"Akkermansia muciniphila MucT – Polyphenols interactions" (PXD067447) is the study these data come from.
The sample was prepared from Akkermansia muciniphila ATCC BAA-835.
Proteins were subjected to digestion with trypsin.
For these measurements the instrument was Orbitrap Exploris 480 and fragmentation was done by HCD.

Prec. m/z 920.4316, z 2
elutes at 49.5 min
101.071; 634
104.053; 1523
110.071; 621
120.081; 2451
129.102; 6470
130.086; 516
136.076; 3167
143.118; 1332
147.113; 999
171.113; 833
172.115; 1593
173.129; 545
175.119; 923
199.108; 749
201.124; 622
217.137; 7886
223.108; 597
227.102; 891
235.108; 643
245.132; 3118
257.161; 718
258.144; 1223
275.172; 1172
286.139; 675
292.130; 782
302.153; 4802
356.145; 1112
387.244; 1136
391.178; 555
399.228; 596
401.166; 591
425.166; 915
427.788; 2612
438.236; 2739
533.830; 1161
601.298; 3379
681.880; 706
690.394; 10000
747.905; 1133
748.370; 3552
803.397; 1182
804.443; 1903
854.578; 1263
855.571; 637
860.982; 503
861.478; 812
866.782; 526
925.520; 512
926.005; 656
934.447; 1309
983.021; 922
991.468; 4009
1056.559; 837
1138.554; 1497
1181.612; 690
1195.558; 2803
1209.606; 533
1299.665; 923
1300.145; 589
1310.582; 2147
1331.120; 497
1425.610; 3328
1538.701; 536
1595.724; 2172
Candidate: MLGLDDGFGWFYYQK
Certainty: 0.90
PTMs: none
Molecular formula: C89H118N18O23S
Theoretical neutral mass: 1838.8338 Da
Intensity explained: 61%
Cleavages seen: 12 of 14
Source protein: Tetratricopeptide TPR_2 repeat protein (Amuc_0544, B2UP12)
Organism: Akkermansia muciniphila
Observed mass: 1838.849 Da
Ion assignments:
y1	147.11
y2	275.17
y3	438.24
y4	601.30
y5	748.37
y6	934.45
y7	991.47
y9	1195.56
y10	1310.58
y11	1425.61
y12	1538.70
y13	1595.72
b2	245.13
b3	302.15
y1-H2O	129.10
y1-NH3	130.09
y2-H2O	257.16
y2-NH3	258.14
a2	217.14
LG-CO internal	143.12
LG internal	171.11
GLD internal	286.14
YQ internal	292.13
FGW internal	391.18
GLDD internal	401.17
imm Q	101.07
imm M	104.05
imm F	120.08
imm Y	136.08